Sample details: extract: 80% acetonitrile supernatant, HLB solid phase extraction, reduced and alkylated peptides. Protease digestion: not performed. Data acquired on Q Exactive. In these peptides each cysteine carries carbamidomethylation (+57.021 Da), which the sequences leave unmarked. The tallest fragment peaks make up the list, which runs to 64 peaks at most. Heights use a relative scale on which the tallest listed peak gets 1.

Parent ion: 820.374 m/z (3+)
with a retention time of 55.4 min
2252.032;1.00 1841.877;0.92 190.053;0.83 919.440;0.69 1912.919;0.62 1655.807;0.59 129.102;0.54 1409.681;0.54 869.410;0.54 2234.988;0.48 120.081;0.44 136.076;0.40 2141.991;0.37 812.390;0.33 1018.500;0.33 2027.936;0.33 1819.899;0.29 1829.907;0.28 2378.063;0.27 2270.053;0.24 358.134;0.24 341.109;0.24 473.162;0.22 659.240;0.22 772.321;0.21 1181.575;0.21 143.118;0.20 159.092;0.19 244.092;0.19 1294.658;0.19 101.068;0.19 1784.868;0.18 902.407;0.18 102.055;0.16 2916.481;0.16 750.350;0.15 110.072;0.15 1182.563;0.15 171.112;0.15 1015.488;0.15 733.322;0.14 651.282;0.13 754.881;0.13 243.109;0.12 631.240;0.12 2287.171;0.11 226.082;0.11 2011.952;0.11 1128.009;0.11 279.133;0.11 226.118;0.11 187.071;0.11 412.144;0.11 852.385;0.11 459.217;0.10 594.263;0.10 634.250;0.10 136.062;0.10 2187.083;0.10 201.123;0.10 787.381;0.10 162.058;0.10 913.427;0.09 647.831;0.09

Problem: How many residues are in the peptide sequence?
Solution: Residues: 21.

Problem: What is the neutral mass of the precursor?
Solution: A neutral mass of 2458.100 Da follows from (m/z − 1.00728) × 3.

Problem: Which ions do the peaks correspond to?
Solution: 919.440 (y(8)); 1018.500 (y(9)); 1181.575 (y(10)); 1294.658 (y(11)); 647.831 (y(11)++); 1409.681 (y(12)); 754.881 (y(13)++); 1655.807 (y(14)); 1784.868 (y(15)); 1841.877 (y(16)); 1912.919 (y(17)); 2027.936 (y(18)); 2141.991 (y(19)); 2270.053 (y(20)); 190.053 (b(1)); 902.407 (y(8)-NH3); 2252.032 (y(20)-H2O); 162.058 (a(1)); 187.071 (internal DA); 243.109 (internal QN); 102.055 (immonium E); 120.081 (immonium F); 136.076 (immonium Y)

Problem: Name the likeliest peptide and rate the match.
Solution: {"[Acetyl]-M[Oxidation]QNDAGEFVDLYVPRKCSASN": "firm"}
Likely co-fragmented peptide: DQNDWIGPPNNNGVT (2+, m/z 820.87): 244.092 (b(2)); 358.134 (b(3)); 473.162 (b(4)); 659.240 (b(5)); 772.321 (b(6)); 812.390 (y(8)); 869.410 (y(9))